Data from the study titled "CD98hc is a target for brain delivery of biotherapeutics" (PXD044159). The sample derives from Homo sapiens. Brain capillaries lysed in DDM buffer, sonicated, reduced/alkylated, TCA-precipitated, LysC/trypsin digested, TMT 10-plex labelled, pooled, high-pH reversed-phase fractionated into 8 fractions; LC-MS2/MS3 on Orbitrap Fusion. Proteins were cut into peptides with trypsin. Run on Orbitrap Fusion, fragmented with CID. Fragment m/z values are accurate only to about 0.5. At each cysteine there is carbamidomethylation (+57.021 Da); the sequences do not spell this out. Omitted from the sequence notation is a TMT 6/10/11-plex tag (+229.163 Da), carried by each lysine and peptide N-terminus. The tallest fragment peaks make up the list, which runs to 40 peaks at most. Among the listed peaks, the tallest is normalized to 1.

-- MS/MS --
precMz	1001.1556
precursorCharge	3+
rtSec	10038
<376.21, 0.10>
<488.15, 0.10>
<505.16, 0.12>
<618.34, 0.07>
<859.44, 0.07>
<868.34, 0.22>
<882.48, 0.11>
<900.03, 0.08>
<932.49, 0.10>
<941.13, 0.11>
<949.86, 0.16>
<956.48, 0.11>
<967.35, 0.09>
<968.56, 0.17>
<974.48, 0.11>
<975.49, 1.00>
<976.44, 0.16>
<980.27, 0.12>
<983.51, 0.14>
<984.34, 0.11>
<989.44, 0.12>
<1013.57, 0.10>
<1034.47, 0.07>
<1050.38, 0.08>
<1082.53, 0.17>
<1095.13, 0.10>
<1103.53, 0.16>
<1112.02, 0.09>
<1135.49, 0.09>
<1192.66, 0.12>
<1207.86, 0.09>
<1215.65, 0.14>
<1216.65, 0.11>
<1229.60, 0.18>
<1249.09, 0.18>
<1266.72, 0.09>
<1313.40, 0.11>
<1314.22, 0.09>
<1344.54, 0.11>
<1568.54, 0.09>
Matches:
- NTPSGPVEAFDFDEYQPEMLEK (90%)
PTMs: only the fixed ones
Calculated mass: 3000.4469 Da
Precursor error: -0.6 ppm
Bond coverage: 10 of 21
Taxon: Homo sapiens
Cleavage: one end was not made by the enzyme
Stretches of unproven order: N1-V7, E8-A9, F12-E14, P17-M19
Fragment assignments:
y1 376.21
y2-NH3 or y6++ 488.15
y2 505.16
y3 618.34
b14-H2O++ 859.44
b14++ 868.34
b7 882.48
b15-H2O++ 941.13
b15++ 949.86
y6 975.49
y6 M+1 976.44
a8 983.51
b9 1082.53
y7 1103.53
b19++ 1192.66
b10 1229.60
b20++ 1249.09
y8 1266.72
b21++ 1313.40
b11 1344.54